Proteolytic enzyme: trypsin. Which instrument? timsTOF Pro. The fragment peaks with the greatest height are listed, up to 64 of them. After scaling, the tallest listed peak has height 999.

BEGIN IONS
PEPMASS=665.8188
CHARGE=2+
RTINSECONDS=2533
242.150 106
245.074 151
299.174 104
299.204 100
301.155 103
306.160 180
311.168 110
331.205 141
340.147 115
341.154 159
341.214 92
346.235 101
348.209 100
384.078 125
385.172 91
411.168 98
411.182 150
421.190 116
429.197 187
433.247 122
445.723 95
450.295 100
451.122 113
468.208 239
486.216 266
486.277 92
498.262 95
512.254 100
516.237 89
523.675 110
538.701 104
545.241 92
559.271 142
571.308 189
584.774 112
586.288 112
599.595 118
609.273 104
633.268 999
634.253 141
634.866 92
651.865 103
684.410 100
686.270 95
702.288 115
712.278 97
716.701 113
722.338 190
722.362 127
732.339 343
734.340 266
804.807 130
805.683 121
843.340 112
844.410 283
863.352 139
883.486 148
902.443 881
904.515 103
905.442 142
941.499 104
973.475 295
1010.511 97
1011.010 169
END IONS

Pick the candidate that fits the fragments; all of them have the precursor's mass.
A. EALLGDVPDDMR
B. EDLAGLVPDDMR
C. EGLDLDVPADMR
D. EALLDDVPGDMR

The answer is B.

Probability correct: 0.99
Interpreted peaks: 242.150 internal LAG; 245.074 b(2); 306.160 y(2); 340.147 b(3)-H2O; 411.182 b(4)-H2O; 421.190 y(3); 429.197 b(4); 468.208 b(5)-H2O; 486.216 b(5); 633.268 y(5); 732.339 y(6); 902.443 y(8); 973.475 y(9)